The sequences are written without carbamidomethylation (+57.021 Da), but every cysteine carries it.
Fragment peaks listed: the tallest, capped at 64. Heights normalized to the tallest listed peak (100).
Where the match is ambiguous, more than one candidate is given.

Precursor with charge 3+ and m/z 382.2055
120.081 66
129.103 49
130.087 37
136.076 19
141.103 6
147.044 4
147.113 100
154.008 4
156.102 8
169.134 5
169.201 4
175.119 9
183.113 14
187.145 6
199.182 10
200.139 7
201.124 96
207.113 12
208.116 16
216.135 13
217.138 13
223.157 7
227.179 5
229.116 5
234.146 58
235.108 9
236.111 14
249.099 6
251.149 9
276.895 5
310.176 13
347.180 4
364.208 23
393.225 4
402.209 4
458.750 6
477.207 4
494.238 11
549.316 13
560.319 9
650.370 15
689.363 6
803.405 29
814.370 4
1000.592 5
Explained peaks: 147.113 y1, 201.124 a2, 129.103 y1-H2O, 130.087 y1-NH3, 803.405 y6, 136.076 imm. Y, 310.176 y2, 494.238 int INEH, 560.319 y4, 251.149 int HI, 223.157 int HI-CO, 458.750 y7 2+, 689.363 y5, 229.116 b2, 402.209 y6 2+
Peptide call: DIINEHIYK
Assignment confidence: 99%
Theoretical neutral mass: 1143.5924 Da | Precursor error: +2.0 ppm | Share of listed intensity explained: 52% | Bonds covered: 6 of 8 | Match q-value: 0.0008 | Observed mass: 1143.595 Da | Order not shown by the fragments: D1-I2, H6-I7

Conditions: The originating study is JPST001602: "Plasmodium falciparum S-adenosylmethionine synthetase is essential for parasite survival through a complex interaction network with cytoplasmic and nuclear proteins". The sample: organism: Plasmodium falciparum; strain: NF54; extract: streptavidin pull-down of biotinylated proteins; method: nanoLC-MS/MS Orbitrap Exploris 480 DDA positive mode. Digested with trypsin. Which fragmentation method? HCD.